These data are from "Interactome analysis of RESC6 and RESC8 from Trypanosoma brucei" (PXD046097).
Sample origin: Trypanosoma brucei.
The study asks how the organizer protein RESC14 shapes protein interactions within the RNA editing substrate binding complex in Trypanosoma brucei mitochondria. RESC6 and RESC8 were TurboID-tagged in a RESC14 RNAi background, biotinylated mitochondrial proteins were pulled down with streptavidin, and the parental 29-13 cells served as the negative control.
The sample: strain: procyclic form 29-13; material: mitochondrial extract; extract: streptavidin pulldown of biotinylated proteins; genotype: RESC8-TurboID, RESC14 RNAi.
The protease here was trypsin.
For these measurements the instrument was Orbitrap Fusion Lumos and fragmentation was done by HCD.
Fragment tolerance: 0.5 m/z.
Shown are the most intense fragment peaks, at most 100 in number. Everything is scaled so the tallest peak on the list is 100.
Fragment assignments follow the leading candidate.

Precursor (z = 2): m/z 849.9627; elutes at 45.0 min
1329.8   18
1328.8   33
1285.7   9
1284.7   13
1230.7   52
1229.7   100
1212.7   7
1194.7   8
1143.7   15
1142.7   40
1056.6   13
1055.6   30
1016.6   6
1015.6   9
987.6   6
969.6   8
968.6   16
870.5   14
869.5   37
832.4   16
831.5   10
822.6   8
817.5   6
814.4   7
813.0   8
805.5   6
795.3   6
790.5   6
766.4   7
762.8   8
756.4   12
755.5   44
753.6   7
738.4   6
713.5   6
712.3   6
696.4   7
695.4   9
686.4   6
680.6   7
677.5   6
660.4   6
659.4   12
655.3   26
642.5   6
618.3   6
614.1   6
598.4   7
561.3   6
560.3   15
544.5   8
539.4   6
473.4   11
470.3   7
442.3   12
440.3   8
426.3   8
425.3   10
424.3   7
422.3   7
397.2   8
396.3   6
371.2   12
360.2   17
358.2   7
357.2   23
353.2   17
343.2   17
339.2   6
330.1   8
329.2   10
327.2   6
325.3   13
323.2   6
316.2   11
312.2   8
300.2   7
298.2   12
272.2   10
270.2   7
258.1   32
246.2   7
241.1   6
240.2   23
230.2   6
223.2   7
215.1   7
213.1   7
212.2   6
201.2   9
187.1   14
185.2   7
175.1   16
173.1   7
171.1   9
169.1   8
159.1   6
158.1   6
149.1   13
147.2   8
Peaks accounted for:
  175.1 y1
  360.2 y3
  473.4 y4
  544.5 y5
  755.5 y7
  869.5 y8
  968.6 y9
  1055.6 y10
  1142.7 y11
  1229.7 y12
  1328.8 y13
  171.1 b2
  258.1 b3
  371.2 b4
  470.3 b5
  158.1 y1-17
  738.4 y7-17
  1212.7 y12-17
  240.2 b3-18
  353.2 b4-18
  539.4 b6-18
  230.2 a3
  442.3 a5
  343.2 y3-17 or a4
  756.4 y7 isotope
  870.5 y8 isotope
  969.6 y9 isotope
  1056.6 y10 isotope
  1143.7 y11 isotope
  1230.7 y12 isotope
  1329.8 y13 isotope
Top candidate: IGSLVSSSVNPNAIGQR, very strong, 99%
Mods: none | Calculated mass: 1697.9060 Da | Error: +2.8 ppm | Share of listed intensity explained: 53% | Protein: Heat shock 70 kDa protein, putative (Tb07.29K4.60, Q57VU9) | Species: Trypanosoma brucei | Order not fixed by the main ion series: I1-G2, P11-N12, G15-Q16